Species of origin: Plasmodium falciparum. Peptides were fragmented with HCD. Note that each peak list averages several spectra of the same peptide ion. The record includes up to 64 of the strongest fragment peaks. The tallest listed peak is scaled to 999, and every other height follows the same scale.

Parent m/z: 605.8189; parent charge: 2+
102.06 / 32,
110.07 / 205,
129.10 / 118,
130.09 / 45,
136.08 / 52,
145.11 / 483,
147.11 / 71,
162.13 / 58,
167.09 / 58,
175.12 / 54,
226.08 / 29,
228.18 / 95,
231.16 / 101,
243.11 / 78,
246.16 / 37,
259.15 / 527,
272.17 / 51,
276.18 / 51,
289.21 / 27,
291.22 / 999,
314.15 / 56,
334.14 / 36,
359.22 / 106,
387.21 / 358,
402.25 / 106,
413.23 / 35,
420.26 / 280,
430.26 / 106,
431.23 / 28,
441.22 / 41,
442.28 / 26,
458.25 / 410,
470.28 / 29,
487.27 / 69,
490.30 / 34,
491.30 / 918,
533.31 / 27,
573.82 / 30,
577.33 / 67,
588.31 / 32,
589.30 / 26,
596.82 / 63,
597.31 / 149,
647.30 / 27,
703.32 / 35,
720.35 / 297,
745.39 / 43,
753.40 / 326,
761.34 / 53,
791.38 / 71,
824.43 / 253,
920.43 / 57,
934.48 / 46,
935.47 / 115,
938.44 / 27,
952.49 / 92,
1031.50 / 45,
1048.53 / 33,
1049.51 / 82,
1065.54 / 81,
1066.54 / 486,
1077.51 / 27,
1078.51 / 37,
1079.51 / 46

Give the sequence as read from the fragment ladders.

The neutral mass is 1209.623 Da for the 2+ precursor at m/z 605.8189.

Here is the y series, read from the C-terminus and starting from water plus a proton (19.018):
y1 291.22: +272.20 = K(+144.10)
y2 420.26: +129.04 = E
y3 491.30: +71.04 = A
y5 753.40: +262.10 = perhaps D + F, or M + M (order unknown)
y6 824.43: +71.03 = A
y7 952.49: +128.06 = Q
From: last y ion; to: whole peptide (MH+); difference: 258.14 = N with the terminal +144.10

b series, N-terminal end first, starting from the mass of a proton (1.007):
b1 259.15: +258.14 = N with the terminal +144.10
b2 387.21: +128.06 = Q
b3 458.25: +71.04 = A
b5 720.35: +262.10 = perhaps D + F, or M + M (order unknown)
b6 791.38: +71.03 = A
b7 920.43: +129.05 = E
Subtract the last b ion from the whole peptide (MH+, less water): 272.19 = K(+144.10)

What the steps support is (itraq4)-NQA[262.10]AEK(itraq4); they leave the rest open.

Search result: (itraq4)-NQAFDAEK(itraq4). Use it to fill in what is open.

FD accounts for the 262.10 gap (calc. 262.095).
The whole peptide comes to 1209.623 Da, against 1209.623 measured.

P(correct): 0.99
Assigned peaks:
291.22  y1
491.30  y3
259.15  b1
145.11  intact tag
458.25  b3
387.21  b2
753.40  y5
720.35  b5
420.26  y2
824.43  y6
597.31  p-NH3(2+)
935.47  y7-NH3
430.26  a3
402.25  y2-H2O
359.22  a2
231.16  a1
952.49  y7
791.38  b6
596.82  p-H2O(2+)
920.43  b7
934.48  y7-H2O
441.22  b3-NH3
334.14  int AFD
703.32  b5-NH3
102.06  immonium E
588.31  y4-H2O
589.30  y4-NH3